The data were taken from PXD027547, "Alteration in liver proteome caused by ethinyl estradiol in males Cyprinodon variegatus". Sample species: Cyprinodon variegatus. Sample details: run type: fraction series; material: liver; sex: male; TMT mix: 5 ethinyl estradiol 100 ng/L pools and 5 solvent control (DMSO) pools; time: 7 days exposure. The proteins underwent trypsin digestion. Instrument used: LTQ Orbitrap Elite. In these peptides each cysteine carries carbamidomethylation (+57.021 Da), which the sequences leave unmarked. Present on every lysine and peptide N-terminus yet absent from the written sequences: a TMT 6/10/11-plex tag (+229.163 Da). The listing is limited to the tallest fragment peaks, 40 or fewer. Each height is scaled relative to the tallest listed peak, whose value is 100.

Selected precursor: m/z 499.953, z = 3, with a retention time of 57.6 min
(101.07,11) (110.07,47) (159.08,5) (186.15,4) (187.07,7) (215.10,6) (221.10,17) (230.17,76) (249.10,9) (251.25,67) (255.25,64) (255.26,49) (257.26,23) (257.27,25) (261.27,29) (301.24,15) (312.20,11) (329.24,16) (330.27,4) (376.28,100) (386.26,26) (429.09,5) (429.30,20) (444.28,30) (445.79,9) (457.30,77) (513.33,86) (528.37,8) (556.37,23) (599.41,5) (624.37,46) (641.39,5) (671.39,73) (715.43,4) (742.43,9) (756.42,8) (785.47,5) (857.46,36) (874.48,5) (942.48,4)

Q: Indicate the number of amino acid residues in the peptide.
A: Residue count: 10.

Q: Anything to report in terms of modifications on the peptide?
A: No, none to report.

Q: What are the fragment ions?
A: 101.07 (Q immonium), 110.07 (H immonium), 159.08 (internal DA-CO), 187.07 (internal DA), 215.10 (internal VD), 230.17 (tag ion), 301.24 (a1), 329.24 (b1), 376.28 (y1), 386.26 (b2), 429.30 (a3), 457.30 (b3), 513.33 (y2), 528.37 (a4), 556.37 (b4), 624.37 (y3-NH3), 641.39 (y3), 671.39 (b5), 742.43 (b6), 756.42 (y4), 857.46 (b7), 942.48 (y6)

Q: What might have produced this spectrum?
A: VGAVDADQHK - almost certain, 99%

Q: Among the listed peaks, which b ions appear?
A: b1, b2, b3, b4, b5, b6 and b7.

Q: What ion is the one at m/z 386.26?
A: The peak at m/z 386.26 comes from b2, that is, the first 2 residues (VG), charge 1+.